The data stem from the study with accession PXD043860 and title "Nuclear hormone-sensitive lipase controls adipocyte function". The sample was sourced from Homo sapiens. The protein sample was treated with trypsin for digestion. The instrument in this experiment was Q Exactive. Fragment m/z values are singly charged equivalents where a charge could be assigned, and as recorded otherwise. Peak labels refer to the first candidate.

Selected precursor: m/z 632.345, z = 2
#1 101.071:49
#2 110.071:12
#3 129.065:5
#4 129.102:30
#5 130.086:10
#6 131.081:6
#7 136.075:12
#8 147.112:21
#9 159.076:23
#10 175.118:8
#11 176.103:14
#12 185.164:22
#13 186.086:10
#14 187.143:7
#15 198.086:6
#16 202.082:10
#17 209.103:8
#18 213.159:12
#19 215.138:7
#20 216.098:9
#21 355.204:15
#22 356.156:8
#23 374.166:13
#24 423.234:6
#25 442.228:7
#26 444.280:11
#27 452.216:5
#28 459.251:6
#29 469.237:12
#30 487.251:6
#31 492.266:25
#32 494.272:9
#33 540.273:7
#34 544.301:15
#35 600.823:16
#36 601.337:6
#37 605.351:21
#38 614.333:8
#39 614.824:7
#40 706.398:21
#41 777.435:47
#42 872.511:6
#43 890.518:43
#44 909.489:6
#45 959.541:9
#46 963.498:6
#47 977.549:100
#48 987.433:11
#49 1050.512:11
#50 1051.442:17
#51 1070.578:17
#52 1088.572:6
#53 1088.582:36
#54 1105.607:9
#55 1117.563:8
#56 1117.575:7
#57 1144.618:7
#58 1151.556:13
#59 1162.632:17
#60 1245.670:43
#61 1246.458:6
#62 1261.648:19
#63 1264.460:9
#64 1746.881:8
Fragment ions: 147.112 y1+, 355.204 y3+, 492.266 y4+, 605.351 y5+, 706.398 y6+, 777.435 y7+, 890.518 y8+, 977.549 y9+, 1105.607 y10+, 1162.632 y11+, 159.076 b2+, 374.166 b4+, 487.251 b5+, 1117.575 b11+, 129.102 y1-H2O+, 130.086 y1-NH3+, 872.511 y8-H2O+, 959.541 y9-H2O+, 1088.582 y10-NH3+, 544.301 y10-H2O++, 1144.618 y11-H2O+, 356.156 b4-H2O+, 469.237 b5-H2O+, 540.273 b6-H2O+, 131.081 a2+, 186.086 internal GQ, 187.143 internal TL-CO, 198.086 internal QS-H2O, 209.103 internal HA, 215.138 internal TL, 216.098 internal QS, 423.234 internal ATLH, 101.071 imm. Q, 110.071 imm. H
Putative IDs:
1. TGQSLATLHAHK (prob. 0.99)
Mods: none; Calculated mass: 1262.6731 Da; Share of listed intensity explained: 65%; Backbone bonds with an ion: 10 of 11; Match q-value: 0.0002; From protein: pre-mRNA 3' end processing protein WDR33 (WDR33, Q9C0J8); Position in protein: 277-288; Measured neutral mass: 1262.675 Da; Stretches of unproven order: A10-H11